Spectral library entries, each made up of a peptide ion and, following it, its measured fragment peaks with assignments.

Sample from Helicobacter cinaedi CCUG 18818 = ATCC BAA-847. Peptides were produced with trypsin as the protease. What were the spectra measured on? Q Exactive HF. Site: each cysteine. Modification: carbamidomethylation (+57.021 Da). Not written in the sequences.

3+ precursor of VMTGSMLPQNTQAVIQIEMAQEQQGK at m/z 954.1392
101.071=1476 "immonium Q";120.081=1053;129.102=4607 "y1-H2O+";130.086=973 "y1-NH3+";136.076=1394;147.113=1880 "y1+";155.118=1959;159.092=2539;
200.103=1096 "internal-QA";203.121=3308 "a2+";204.134=4868 "y2+";214.155=1239 "internal-IQ-CO";216.134=1209;226.118=2847 "internal-PQ";230.113=987 "internal-TQ";231.117=2549 "b2+";
240.098=927 "internal-QE-H2O";242.150=4402 "internal-IQ";258.108=1194 "internal-QE";304.020=982;314.185=1771 "y3-H2O+";315.165=2734 "y3-NH3+";331.144=1079 "internal-MAQ";332.198=2888;
340.161=3303 "internal-PQN";359.143=1161;371.191=1562 "internal-QIE";387.190=1176;389.185=1138 "b4+";415.192=1561 "internal-NTQA";423.198=1886;441.208=2893 "internal-PQNT";
442.243=1752 "y4-H2O+";443.228=3625 "y4-NH3+";458.215=1343;460.251=3000 "y4+";472.225=1515;476.215=1087 "b5+";490.243=1255;531.258=1039;
551.259=1592;552.246=1337;556.248=1030;567.277=2671;569.268=4404 "internal-PQNTQ";571.300=3271;572.292=1499;573.276=1199;
589.306=6938;603.262=1426;607.258=2450 "b6+";621.275=1891;622.288=1991;623.279=2605;627.319=1328;636.302=1432 "y11-H2O++";
640.304=7373 "internal-PQNTQA";671.316=1375;675.321=956;680.321=2791;684.314=1248;692.347=1467 "a7+";696.322=2180;699.353=1216;
700.331=3152 "y6-NH3+";702.330=5825 "b7-H2O+";711.382=1465;717.355=4819 "y6+";720.343=4900 "b7+";739.374=5127;753.382=967;771.365=1212 "y7-NH3+";
788.390=8091 "y7+";795.389=2032;834.441=1031;835.441=1655;852.456=3459;919.430=7412 "y8+";924.426=1592;945.467=1188;
963.516=1069;980.513=2532;995.468=1716;1030.464=1927 "y9-H2O+";1048.474=10000 "y9+";1093.613=1061;1110.499=3152;1129.554=938;
1144.538=970 "y10-NH3+";1161.555=6948 "y10+";1163.547=1221;1181.531=3296;1271.614=1211 "y11-H2O+";1272.595=3066 "y11-NH3+";1289.613=4402 "y11+";1292.727=960;
1294.603=1267;1359.635=1637 "b13+";1402.702=3799 "y12+";1572.802=958 "y14+"
Confidence: 0.99